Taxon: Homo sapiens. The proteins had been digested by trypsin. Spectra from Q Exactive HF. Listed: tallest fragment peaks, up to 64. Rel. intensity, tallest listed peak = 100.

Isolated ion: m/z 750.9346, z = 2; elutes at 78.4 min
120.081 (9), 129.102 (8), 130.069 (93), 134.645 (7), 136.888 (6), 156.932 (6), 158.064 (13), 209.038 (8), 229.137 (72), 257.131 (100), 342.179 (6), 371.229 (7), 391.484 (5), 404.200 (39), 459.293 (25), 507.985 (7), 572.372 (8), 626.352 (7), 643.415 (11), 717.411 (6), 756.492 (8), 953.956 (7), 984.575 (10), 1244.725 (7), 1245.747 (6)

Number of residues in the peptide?
13 residues long.

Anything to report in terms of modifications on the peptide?
Modified: yes (an acetaldehyde adduct on the N-terminus).

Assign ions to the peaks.
mz,ion
459.293,y4
572.372,y5
643.415,y6
756.492,y7
984.575,y9
1244.725,y11
158.064,b1
257.131,b2
404.200,b3
129.102,y1-H2O
371.229,y3-NH3
130.069,a1
229.137,a2
342.179,internal INN
120.081,Imm-F

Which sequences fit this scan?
{"(+26.02)-MVFINNIALAQIK": "90%"}